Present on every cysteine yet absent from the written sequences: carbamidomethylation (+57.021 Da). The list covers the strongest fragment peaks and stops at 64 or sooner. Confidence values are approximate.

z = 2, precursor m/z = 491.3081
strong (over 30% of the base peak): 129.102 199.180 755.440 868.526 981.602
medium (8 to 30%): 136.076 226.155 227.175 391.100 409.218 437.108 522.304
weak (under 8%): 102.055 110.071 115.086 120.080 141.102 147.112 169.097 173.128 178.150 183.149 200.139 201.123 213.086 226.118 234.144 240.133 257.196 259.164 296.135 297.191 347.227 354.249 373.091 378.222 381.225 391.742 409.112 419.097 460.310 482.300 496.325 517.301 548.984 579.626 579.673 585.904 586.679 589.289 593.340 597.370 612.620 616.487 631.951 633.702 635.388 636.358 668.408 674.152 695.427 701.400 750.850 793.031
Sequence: LLSAHLLSK
Match probability: 99%
Modified residues: none | Chemical formula: C45H80N12O12 | Precursor mass error: -0.2 ppm | Intensity explained: 65% | Backbone bonds with an ion: 8 of 8 | Precursor neutral mass: 980.602 Da | Order taken from the database: none
Ion assignments: 147.112 is y1+ +K | 234.144 is y2+ +S | 347.227 is y3+ +L | 460.310 is y4+ +L | 597.370 is y5+ +H | 668.408 is y6+ +A | 755.440 is y7+ +S | 378.222 is y7++ | 868.526 is y8+ +L | 227.175 is b2+ +LL | 522.304 is b5+ +SAH | 635.388 is b6+ +L | 129.102 is y1-H2O+ | 199.180 is a2+ | 482.300 is precursor-H2O++ | 981.602 is precursor+ | 296.135 is int(SAH) | 409.218 is int(LSAH) | 110.071 is imm. H

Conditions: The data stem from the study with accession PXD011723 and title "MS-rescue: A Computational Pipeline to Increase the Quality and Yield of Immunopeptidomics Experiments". The sample comes from Homo sapiens. Conditions of this sample: strain: Jurkat; material: cells; health: T-cell acute lymphoblastic leukemia; treatment: lysis with sodium deoxycholate; dose: 0.25% (w/v); extract: HLA class I immunoprecipitation (W6/32); fraction: pooled odd fractions. The experiment did not involve protease digestion of the sample. Analysis was carried out on Orbitrap Fusion Lumos.